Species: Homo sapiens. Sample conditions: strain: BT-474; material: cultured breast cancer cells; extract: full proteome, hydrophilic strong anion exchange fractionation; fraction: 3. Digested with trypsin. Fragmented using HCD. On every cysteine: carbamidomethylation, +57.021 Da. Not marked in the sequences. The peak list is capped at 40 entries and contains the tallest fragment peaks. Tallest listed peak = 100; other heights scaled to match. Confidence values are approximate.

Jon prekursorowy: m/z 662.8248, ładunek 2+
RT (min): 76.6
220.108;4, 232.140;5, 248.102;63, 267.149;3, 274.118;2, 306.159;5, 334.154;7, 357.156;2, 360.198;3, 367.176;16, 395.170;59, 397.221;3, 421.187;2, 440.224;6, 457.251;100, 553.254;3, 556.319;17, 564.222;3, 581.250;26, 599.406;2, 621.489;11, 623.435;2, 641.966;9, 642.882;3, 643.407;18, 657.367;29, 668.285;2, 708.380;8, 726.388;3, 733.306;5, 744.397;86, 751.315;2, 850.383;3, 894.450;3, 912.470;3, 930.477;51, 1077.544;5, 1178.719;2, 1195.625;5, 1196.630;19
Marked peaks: 232.140: y2 +GR, 360.198: y4 +GA, 457.251: y5 +P, 556.319: y6 +V, 657.367: y7 +T, 744.397: y8 +S, 930.477: y9 +W, 1077.544: y10 +F, 248.102: b2 +[+43.0058]-GF, 395.170: b3 +F, 581.250: b4 +W, 668.285: b5 +S, 440.224: y5-NH3, 726.388: y8-H2O, 912.470: y9-H2O, 751.315: b6-H2O, 850.383: b7-H2O, 220.108: a2, 367.176: a3, 553.254: a4, 274.118: internal-WS, 306.159: internal-FW-CO, 334.154: internal-FW, 421.187: internal-FWS
Peptide: [+43.0058]-GFFWSTVPGAGR
Reliability: 99%
Modifications: carbamylation on the N-terminus
Calculated mass: 1323.6360 Da
Bonds covered: 8 of 11
Organism: Homo sapiens